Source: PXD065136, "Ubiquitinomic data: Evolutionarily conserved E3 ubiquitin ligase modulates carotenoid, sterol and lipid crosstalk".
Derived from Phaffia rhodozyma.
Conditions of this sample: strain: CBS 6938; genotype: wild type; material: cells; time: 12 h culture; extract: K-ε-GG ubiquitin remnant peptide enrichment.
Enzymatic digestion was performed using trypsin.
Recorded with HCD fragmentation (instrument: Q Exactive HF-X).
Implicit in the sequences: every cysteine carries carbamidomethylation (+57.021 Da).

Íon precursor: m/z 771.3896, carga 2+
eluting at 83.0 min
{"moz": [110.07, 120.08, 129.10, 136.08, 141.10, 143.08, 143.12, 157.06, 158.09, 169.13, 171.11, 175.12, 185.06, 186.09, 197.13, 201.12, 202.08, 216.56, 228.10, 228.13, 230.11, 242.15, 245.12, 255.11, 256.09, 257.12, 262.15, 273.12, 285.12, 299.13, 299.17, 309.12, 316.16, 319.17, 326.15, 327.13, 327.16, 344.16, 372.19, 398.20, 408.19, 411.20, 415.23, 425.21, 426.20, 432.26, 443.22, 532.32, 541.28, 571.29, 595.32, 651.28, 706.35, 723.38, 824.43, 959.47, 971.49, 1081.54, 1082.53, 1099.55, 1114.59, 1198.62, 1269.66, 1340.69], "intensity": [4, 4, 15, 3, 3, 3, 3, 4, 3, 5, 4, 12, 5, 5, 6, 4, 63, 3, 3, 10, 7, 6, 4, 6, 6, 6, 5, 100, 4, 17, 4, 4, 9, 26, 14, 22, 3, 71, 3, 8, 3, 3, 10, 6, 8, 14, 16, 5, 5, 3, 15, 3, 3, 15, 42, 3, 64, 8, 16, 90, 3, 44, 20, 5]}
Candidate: SNAAVQFTQYLGSR
Confidence: 99%
PTMs: none
Formula: C67H104N20O22
Error: +0.8 ppm
Matched intensity: 88%
Cleavages seen: 12 of 13
Source protein: Ribosomal protein S35, mitochondrial (A0A0F7SF63)
Location: 236-249
Protein's organism: Phaffia rhodozyma
Observed mass: 1540.765 Da
Order not shown by the fragments: S1-N2
Fragment matches: 175.12 -> y1 +R, 262.15 -> y2 +S, 319.17 -> y3 +G, 432.26 -> y4 +L, 595.32 -> y5 +Y, 723.38 -> y6 +Q, 824.43 -> y7 +T, 971.49 -> y8 +F, 1099.55 -> y9 +Q, 1198.62 -> y10 +V, 1269.66 -> y11 +A, 1340.69 -> y12 +A, 202.08 -> b2 +SN, 273.12 -> b3 +A, 344.16 -> b4 +A, 443.22 -> b5 +V, 571.29 -> b6 +Q, 158.09 -> y1-NH3, 415.23 -> y4-NH3, 706.35 -> y6-NH3, 1081.54 -> y9-H2O, 1082.53 -> y9-NH3, 541.28 -> y9-H2O++, 185.06 -> b2-NH3, 255.11 -> b3-H2O, 256.09 -> b3-NH3, 326.15 -> b4-H2O, 327.13 -> b4-NH3, 425.21 -> b5-H2O, 426.20 -> b5-NH3, 245.12 -> a3, 316.16 -> a4, 143.08 -> int(AA), 143.12 -> int(AV-CO), 171.11 -> int(AV), 186.09 -> int(NA), 228.13 -> int(VQ), 230.11 -> int(TQ), 242.15 -> int(AAV), 257.12 -> int(NAA), 299.17 -> int(AVQ), 120.08 -> immonium F, 136.08 -> immonium Y